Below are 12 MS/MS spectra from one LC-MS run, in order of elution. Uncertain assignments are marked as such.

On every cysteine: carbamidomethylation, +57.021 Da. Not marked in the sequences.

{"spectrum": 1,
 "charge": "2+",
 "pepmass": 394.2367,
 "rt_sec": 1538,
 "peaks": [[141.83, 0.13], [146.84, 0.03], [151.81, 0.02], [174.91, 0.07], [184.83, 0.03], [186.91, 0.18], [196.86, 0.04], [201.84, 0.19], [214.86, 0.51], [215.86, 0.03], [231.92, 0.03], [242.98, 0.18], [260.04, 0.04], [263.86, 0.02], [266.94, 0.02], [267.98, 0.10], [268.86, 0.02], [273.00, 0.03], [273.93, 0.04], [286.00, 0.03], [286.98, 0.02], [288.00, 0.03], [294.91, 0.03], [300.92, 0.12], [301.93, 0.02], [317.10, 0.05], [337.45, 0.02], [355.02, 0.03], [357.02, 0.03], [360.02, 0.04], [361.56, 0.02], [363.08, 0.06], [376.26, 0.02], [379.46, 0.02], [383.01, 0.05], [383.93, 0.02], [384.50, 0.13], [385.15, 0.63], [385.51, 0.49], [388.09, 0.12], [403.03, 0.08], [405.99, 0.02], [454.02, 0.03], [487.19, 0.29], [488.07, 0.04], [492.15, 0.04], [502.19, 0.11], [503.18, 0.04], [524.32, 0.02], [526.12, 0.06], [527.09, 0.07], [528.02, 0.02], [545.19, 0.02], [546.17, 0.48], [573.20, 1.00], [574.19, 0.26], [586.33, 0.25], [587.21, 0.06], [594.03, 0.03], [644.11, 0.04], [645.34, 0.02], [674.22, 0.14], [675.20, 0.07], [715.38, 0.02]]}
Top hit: ITAVEVR (confidence 0.75)
Neutral mass: 786.459 Da
Annotation: 573.20 y5 | 214.86 b2 | 385.51 prec-18^2+ | 574.19 y5 isotope | 186.91 a2 | 674.22 y6 | 502.19 y4 | 267.98 b3-18 | 403.03 y3 | 174.91 y1 | 675.20 y6 isotope | 273.93 y2 | 503.18 y4 isotope | 286.00 b3

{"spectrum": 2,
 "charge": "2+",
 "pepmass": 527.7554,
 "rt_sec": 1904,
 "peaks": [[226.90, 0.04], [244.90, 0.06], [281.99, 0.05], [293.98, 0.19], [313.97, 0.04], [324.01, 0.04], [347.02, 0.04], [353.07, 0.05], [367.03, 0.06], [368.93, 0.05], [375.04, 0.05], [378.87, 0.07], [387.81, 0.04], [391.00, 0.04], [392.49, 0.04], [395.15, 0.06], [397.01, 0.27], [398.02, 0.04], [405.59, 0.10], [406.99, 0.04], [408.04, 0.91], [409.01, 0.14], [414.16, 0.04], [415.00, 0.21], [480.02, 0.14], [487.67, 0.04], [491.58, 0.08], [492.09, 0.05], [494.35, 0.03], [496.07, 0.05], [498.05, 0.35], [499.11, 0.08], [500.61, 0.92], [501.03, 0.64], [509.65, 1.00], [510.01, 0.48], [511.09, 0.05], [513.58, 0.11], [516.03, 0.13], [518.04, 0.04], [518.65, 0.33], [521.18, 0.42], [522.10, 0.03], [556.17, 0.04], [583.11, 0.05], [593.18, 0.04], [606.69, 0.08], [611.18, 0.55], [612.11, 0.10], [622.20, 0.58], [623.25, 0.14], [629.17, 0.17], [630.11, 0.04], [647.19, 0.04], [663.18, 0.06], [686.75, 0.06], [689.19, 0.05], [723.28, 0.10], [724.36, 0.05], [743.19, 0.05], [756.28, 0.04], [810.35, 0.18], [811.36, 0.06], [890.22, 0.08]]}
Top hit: EDSTTINFK (confidence 0.95)
Modified residues: none
Chemical formula: C45H71N11O18
Precursor error: -1.5 ppm
Neutral mass: 1053.496 Da
Annotation: 408.04 y3 | 622.20 y5 | 521.18 y4 | 518.65 prec-18^2+ | 415.00 b4-18 | 293.98 y2 | 810.35 y7 | 629.17 b6-18 | 409.01 y3 isotope | 623.25 y5 isotope | 516.03 b5-18 | 723.28 y6 | 405.59 y7^2+ | 890.22 b8-18 | 811.36 y7 isotope | 244.90 b2 | 743.19 b7-18 | 724.36 y6 isotope | 226.90 b2-18 | 313.97 b3-18 | 630.11 b6-18 isotope | 647.19 b6 | 522.10 y4 isotope

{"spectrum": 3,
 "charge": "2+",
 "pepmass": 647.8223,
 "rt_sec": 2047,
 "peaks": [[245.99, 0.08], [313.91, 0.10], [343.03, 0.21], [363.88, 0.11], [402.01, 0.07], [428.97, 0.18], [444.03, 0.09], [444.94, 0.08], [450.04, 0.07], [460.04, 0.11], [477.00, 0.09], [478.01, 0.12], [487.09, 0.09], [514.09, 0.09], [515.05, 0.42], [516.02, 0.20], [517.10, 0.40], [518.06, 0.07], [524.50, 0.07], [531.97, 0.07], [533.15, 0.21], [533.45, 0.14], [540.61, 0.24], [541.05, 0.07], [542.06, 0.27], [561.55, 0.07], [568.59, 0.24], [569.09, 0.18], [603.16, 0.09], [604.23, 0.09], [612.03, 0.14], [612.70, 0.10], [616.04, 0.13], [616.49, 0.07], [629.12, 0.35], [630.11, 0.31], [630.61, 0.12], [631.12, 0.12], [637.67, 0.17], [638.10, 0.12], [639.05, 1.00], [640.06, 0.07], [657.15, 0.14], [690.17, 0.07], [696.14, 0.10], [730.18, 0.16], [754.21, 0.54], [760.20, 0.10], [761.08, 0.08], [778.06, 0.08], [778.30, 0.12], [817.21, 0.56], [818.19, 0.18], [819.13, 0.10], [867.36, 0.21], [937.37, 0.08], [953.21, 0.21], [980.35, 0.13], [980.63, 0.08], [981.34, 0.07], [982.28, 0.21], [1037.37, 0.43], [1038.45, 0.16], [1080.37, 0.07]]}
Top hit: no peptide assigned
Neutral mass: 1293.630 Da

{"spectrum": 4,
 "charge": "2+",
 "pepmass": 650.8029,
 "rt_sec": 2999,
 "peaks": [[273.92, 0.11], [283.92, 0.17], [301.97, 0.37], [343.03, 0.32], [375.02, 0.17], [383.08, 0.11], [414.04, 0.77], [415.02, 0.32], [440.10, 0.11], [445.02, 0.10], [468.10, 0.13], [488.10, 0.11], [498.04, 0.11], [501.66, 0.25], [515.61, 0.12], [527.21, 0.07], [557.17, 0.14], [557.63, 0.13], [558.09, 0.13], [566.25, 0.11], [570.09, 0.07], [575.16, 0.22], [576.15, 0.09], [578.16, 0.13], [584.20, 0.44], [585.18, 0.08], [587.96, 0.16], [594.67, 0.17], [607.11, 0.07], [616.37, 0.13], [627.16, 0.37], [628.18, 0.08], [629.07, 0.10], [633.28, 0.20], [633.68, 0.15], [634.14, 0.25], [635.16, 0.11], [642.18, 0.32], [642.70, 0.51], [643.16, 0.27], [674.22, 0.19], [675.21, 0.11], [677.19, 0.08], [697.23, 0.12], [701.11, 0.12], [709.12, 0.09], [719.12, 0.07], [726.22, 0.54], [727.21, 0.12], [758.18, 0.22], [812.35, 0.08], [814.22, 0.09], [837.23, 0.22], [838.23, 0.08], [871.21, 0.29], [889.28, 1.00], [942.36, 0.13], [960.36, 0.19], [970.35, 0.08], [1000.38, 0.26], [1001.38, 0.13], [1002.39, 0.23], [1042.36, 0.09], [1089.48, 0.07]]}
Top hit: no confident match
Neutral mass: 1299.591 Da

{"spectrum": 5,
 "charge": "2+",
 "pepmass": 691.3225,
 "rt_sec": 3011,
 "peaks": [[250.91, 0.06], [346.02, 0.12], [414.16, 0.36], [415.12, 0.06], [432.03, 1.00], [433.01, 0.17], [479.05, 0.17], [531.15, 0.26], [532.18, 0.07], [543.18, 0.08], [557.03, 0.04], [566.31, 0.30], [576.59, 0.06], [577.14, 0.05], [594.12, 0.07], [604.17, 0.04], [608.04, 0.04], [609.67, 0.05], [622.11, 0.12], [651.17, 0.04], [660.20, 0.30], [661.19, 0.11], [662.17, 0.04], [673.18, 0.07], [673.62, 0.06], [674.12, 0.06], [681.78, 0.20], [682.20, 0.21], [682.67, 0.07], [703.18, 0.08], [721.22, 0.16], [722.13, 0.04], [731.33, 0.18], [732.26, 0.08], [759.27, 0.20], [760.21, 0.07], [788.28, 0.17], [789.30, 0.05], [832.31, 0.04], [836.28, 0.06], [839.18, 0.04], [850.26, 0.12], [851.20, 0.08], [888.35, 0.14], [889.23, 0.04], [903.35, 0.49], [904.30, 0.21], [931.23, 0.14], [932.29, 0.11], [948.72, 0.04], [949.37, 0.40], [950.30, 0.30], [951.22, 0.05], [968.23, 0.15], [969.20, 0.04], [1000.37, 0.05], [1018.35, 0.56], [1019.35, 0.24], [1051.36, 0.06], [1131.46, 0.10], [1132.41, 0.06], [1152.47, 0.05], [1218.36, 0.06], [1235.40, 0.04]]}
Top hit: no reliable match
Neutral mass: 1380.630 Da

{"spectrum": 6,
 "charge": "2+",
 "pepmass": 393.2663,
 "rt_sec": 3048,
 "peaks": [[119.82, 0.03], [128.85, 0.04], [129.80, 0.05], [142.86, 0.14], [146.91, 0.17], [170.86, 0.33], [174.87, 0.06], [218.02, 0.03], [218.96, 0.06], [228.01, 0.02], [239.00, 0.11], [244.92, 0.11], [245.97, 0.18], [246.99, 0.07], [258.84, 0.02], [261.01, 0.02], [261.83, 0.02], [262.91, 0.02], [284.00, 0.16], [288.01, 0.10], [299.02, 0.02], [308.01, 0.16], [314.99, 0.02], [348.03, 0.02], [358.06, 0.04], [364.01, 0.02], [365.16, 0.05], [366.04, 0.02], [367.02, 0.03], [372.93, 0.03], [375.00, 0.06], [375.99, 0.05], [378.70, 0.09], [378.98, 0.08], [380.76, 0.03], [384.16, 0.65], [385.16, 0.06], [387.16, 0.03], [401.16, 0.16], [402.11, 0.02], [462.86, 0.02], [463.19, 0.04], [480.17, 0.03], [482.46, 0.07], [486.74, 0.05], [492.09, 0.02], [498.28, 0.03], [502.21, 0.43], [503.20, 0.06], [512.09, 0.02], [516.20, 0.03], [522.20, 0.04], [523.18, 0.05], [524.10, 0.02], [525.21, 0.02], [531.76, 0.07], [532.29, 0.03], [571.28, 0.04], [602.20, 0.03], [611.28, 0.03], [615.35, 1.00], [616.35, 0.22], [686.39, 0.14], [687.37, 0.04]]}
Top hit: VALTLIR (confidence 0.90)
Modified residues: none
Chemical formula: C36H68N10O9
Precursor error: +1.2 ppm
Neutral mass: 784.518 Da
Annotation: 615.35 y5 | 384.16 prec-18^2+ | 502.21 y4 | 170.86 b2 | 616.35 y5 isotope | 308.01 y5^2+ | 401.16 y3 | 284.00 b3 | 686.39 y6 | 142.86 a2 | 288.01 y2 | 174.87 y1 | 503.20 y4 isotope | 687.37 y6 isotope | 498.28 b5 | 611.28 b6 | 480.17 b5-18 | 402.11 y3 isotope

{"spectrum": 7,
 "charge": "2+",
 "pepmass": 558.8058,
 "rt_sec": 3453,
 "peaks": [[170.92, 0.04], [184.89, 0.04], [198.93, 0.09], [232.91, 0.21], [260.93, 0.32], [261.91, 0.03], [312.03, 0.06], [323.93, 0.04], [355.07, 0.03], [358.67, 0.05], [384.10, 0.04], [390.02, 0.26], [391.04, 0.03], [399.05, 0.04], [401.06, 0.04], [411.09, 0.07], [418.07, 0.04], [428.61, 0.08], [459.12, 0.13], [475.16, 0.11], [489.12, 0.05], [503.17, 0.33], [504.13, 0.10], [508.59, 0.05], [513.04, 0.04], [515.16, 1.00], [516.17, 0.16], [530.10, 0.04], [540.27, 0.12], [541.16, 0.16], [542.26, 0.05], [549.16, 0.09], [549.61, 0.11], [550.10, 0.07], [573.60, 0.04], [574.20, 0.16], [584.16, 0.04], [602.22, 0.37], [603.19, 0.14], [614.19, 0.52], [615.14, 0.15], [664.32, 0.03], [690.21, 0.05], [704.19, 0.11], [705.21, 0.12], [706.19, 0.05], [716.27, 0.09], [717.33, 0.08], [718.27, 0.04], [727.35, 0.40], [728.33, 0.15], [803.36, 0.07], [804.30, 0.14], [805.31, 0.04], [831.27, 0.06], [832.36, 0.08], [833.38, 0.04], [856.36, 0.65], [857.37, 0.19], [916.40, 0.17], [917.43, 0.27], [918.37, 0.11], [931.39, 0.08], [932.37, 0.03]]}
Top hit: FLEIVPNER (confidence 0.80)
Neutral mass: 1115.597 Da
Annotation: 515.16 y4 | 856.36 y7 | 614.19 y5 | 727.35 y6 | 602.22 b5 | 503.17 b4 | 260.93 b2 | 390.02 b3 | 232.91 a2 | 857.37 y7 isotope | 516.17 y4 isotope | 728.33 y6 isotope | 615.14 y5 isotope | 603.19 b5 isotope | 549.61 prec-18^2+ | 475.16 a4 | 504.13 b4 isotope | 428.61 y7^2+ | 401.06 y3-17 | 418.07 y3 | 584.16 b5-18 | 391.04 b3 isotope

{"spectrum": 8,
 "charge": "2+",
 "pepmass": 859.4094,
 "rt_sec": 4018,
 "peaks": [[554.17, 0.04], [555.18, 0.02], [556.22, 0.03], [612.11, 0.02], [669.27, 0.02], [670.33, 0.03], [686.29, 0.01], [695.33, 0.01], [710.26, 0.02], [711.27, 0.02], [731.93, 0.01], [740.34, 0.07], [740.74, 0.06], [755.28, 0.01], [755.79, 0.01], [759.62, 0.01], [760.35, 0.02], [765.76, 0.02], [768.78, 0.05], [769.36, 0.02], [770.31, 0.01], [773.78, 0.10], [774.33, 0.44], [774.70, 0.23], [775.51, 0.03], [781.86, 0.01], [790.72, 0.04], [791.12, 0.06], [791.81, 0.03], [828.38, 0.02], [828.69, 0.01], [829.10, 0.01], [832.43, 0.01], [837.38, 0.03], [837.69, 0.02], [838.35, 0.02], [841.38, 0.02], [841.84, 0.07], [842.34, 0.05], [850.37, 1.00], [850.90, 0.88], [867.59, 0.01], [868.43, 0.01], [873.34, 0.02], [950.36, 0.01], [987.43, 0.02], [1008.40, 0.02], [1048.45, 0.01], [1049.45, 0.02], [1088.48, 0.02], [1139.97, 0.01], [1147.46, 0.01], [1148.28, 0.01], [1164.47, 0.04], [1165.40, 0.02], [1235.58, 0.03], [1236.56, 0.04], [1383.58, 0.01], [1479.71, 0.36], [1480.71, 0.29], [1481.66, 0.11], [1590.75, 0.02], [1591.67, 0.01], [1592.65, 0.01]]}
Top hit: no confident match
Neutral mass: 1716.804 Da

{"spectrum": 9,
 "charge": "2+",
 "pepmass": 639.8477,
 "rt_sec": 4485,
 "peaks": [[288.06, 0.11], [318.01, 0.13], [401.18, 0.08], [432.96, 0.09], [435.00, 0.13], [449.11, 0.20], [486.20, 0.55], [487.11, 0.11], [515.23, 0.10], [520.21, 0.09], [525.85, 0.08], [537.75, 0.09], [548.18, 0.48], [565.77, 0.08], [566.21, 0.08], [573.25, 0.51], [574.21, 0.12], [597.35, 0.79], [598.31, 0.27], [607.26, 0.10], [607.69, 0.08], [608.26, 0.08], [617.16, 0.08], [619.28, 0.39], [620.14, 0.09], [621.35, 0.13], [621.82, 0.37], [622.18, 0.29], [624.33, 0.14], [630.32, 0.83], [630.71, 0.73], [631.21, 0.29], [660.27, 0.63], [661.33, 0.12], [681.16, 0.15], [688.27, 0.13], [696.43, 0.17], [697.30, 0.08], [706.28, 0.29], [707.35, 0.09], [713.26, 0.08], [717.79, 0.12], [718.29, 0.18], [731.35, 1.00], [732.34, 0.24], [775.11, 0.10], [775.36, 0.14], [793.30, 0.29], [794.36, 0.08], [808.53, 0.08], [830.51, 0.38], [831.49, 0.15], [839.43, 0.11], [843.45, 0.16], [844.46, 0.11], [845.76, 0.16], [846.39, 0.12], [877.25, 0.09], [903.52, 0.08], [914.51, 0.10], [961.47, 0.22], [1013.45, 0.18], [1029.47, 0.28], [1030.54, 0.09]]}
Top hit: GFLMVASSPLTR (confidence 0.98)
Modified residues: none
Chemical formula: C57H95N15O16S
Precursor error: +0.5 ppm
Neutral mass: 1277.681 Da
Annotation: 731.35 y7 | 630.71 prec-18^2+ | 660.27 y6 | 486.20 y4 | 573.25 y5 | 548.18 b5 | 619.28 b6 | 830.51 y8 | 793.30 b8 | 706.28 b7 | 732.34 y7 isotope | 961.47 y9 | 449.11 b4 | 831.49 y8 isotope | 775.36 b8-18 | 688.27 b7-18 | 318.01 b3 | 661.33 y6 isotope | 574.21 y5 isotope | 487.11 y4 isotope | 537.75 y10^2+ | 620.14 b6 isotope | 707.35 b7 isotope | 520.21 a5 | 794.36 b8 isotope

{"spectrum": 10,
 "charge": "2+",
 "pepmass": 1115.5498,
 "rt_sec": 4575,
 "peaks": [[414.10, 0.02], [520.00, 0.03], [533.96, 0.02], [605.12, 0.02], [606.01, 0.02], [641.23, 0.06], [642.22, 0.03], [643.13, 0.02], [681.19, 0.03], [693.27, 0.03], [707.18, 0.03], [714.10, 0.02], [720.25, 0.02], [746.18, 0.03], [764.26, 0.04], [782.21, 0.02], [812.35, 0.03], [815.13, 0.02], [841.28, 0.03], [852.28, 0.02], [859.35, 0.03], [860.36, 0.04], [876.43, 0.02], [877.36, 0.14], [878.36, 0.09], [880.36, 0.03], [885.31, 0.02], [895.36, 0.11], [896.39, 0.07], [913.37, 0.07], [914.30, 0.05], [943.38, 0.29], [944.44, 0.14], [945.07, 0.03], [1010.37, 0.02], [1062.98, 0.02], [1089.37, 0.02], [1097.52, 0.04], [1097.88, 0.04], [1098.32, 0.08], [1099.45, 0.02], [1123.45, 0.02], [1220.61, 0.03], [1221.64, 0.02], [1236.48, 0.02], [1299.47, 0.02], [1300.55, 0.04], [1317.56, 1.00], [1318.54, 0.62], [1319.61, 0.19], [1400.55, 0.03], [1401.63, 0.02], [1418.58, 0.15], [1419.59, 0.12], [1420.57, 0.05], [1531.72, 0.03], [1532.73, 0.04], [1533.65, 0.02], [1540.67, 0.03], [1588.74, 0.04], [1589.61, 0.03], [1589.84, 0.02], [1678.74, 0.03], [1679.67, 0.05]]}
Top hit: TSSYIFLTPPGSTSATVDETR (confidence 0.99)
Modified residues: none
Chemical formula: C97H152N24O36
Precursor error: +2.2 ppm
Neutral mass: 2229.085 Da
Annotation: 1317.56 y13 | 1318.54 y13 isotope | 1418.58 y14 | 1419.59 y14 isotope | 895.36 b8-18 | 878.36 y8 | 913.37 b8 | 860.36 y8-18 | 1300.55 y13-17 | 1220.61 y12 | 1678.74 y16 | 1400.55 y14-18 | 1531.72 y15 | 812.35 b7 | 681.19 b6-18 | 1123.45 y11 | 1010.37 b9 | 1221.64 y12 isotope | 1299.47 y13-18 | 720.25 y6

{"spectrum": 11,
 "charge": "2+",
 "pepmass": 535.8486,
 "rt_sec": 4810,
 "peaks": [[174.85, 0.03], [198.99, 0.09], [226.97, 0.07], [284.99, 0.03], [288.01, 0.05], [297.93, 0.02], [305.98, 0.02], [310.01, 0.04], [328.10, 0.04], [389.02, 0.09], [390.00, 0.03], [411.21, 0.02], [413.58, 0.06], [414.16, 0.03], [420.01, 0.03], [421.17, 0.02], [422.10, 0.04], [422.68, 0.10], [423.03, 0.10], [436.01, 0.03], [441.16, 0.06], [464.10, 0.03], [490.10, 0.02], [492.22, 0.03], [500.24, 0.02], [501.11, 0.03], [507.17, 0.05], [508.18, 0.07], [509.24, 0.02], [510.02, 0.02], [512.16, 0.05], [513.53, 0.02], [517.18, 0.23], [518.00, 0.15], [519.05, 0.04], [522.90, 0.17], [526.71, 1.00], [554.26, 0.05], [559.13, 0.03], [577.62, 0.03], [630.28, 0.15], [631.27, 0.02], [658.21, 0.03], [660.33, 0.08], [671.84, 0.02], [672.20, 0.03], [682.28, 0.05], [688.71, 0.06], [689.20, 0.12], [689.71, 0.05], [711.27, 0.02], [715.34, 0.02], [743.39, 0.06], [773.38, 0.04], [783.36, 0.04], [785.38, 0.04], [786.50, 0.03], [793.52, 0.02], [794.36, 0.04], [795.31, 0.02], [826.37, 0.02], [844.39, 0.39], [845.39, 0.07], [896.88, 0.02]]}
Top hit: LLTLLQTLR (confidence 0.95)
Modified residues: none
Chemical formula: C49H91N13O13
Precursor error: -3.1 ppm
Neutral mass: 1069.683 Da
Annotation: 526.71 prec-18^2+ | 844.39 y7 | 517.18 y4 | 630.28 y5 | 422.68 y7^2+ | 389.02 y3 | 198.99 a2 | 845.39 y7 isotope | 226.97 b2 | 441.16 b4 | 743.39 y6 | 682.28 b6 | 554.26 b5 | 288.01 y2 | 328.10 b3 | 783.36 b7 | 310.01 b3-18 | 390.00 y3 isotope | 631.27 y5 isotope | 826.37 y7-18

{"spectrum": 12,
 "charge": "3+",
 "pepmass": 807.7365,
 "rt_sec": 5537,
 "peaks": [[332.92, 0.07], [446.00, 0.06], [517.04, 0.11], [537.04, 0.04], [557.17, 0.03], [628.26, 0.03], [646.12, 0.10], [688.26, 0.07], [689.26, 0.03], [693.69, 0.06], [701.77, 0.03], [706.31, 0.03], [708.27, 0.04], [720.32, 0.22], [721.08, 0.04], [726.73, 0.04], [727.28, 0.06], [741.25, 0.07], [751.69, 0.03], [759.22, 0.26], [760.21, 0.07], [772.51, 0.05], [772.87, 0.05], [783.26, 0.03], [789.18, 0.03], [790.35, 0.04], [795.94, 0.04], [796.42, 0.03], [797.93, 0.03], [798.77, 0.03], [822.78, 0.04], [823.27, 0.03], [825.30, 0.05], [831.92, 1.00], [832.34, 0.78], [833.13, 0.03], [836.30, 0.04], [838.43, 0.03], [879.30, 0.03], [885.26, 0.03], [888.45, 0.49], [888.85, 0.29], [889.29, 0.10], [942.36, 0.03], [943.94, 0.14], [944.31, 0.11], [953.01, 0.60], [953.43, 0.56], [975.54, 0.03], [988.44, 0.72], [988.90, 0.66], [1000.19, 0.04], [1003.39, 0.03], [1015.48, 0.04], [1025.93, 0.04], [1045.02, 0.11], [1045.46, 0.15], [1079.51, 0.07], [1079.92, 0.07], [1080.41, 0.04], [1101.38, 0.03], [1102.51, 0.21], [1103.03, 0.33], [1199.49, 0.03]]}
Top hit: GCDLAELPLSDLQAIHPDITDK (confidence 0.99)
Modified residues: only the fixed ones
Chemical formula: C104H169N27O37S
Precursor error: -0.7 ppm
Neutral mass: 2420.188 Da
Annotation: 831.92 y15^2+ | 988.44 y18^2+ | 953.01 y17^2+ | 888.45 y16^2+ | 1103.03 y20^2+ | 759.22 b7 | 1045.46 y19^2+ | 943.94 y17-18^2+ | 517.04 b5 | 646.12 b6 | 760.21 b7 isotope | 688.26 y6 | 332.92 b3 | 741.25 b7-18 | 446.00 b4 | 825.30 y7 | 726.73 y13^2+ | 783.26 y14^2+ | 689.26 y6 isotope

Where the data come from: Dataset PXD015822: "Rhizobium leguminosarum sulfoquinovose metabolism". The sample comes from Rhizobium cf. leguminosarum. The study examines how Rhizobium leguminosarum metabolises sulfoquinovose by comparing whole-cell proteomes of cultures grown with and without sulfoquinovose. Five biological replicates per growth condition were analysed by label-free quantification. Recorded for this sample: material: whole cell lysate; treatment: sulfoquinovose. Proteolysis was carried out with trypsin. Instrument = LTQ Orbitrap Elite; fragmentation = CID. Fragment tolerance: 0.5 m/z.